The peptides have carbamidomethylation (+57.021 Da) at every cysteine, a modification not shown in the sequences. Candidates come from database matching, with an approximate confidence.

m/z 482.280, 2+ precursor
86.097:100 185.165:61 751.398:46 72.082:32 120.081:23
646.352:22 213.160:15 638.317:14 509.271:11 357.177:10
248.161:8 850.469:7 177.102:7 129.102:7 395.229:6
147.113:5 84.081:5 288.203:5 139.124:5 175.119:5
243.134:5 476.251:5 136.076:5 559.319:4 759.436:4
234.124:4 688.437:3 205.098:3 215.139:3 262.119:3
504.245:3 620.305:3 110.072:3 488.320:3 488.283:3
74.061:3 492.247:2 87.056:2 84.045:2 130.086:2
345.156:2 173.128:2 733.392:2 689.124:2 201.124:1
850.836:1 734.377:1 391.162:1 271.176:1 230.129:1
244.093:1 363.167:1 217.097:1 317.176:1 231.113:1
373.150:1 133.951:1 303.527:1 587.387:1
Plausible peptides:
* LVLENFTK, high
Calculated monoisotopic mass: 962.5437 Da; Cleavages seen: 7 of 7; Protein: Nuclear migration protein nudC (G4LYV3); Position in protein: 47-54; Observed mass: 962.545 Da; Order taken from the database: none
Labelled peaks: {"147.113": "y1", "248.161": "y2", "395.229": "y3", "509.271": "y4", "638.317": "y5", "751.398": "y6", "850.469": "y7", "213.160": "b2", "129.102": "y1-H2O", "130.086": "y1-NH3", "492.247": "y4-NH3", "620.305": "y5-H2O", "733.392": "y6-H2O", "734.377": "y6-NH3", "185.165": "a2", "215.139": "int(LE-CO)", "234.124": "int(NF-CO)", "243.134": "int(LE)", "244.093": "int(EN)", "262.119": "int(NF)", "345.156": "int(NFT-H2O)", "357.177": "int(LEN)", "363.167": "int(NFT)", "373.150": "int(ENF-H2O)", "391.162": "int(ENF)", "504.245": "int(LENF)", "72.082": "immonium V", "74.061": "immonium T", "84.045": "immonium E-H2O", "84.081": "immonium K-NH3", "86.097": "immonium L/I", "87.056": "immonium N", "120.081": "immonium F"}

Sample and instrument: Species sampled: Schistosoma mansoni. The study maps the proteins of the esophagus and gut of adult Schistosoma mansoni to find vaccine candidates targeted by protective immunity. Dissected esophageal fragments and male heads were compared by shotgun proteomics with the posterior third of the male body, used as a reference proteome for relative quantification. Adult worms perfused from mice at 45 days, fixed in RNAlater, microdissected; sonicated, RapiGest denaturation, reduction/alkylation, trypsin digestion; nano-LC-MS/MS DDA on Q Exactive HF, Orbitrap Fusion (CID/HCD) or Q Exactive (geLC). The sample: material: esophageal fragment; time: adult, 45 days after mouse infection. Enzymatic digestion was performed using trypsin.